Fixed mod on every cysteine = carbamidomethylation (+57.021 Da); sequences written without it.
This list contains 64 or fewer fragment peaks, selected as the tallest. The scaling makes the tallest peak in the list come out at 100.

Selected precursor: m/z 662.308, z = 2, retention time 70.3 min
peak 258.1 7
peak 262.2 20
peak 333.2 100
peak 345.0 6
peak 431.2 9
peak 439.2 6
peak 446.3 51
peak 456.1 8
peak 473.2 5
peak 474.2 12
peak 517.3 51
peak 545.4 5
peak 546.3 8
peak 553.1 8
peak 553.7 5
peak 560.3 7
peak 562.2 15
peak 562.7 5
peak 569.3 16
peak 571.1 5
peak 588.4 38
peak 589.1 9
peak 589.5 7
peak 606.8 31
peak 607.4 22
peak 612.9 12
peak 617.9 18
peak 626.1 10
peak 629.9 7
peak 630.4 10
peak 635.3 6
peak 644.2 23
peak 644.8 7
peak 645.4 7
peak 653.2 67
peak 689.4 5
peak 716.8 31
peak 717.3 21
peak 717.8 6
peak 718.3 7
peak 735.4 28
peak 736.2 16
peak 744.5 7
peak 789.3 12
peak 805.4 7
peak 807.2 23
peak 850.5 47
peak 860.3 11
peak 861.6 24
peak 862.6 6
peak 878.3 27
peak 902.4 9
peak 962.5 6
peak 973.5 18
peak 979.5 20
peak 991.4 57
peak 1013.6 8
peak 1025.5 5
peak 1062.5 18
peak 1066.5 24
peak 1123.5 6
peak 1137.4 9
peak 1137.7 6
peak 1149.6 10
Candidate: GEASEDFAAIASR, near certain, 99%
Modifications: none
Formula: C55H86N16O22
Theoretical neutral mass: 1322.6103 Da
Bonds covered: 11 of 12
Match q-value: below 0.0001
Order not shown by the fragments: G1-E2
Assigned peaks:
262.2,y2
333.2,y3
446.3,y4
517.3,y5
588.4,y6
735.4,y7
850.5,y8
979.5,y9
1066.5,y10
1137.7,y11
569.3,y11++
258.1,b3
474.2,b5
589.1,b6
807.2,b8
878.3,b9
991.4,b10
1062.5,b11
1149.6,b12
717.3,y7-H2O
962.5,y9-NH3
456.1,b5-H2O
571.1,b6-H2O
789.3,b8-H2O
860.3,b9-H2O
973.5,b10-H2O
653.2,precursor-H2O++

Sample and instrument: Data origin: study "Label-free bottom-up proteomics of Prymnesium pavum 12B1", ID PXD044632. Taxonomy: Prymnesium parvum. Sample details: strain: 12B1; material: lyophilized cell pellet; extract: tryptic peptides (urea/SDS lysate). The digestion used trypsin. The mass spectrometer used was Orbitrap Fusion, with CID as the fragmentation method. Fragments were measured at unit resolution, so match them within 0.5 m/z.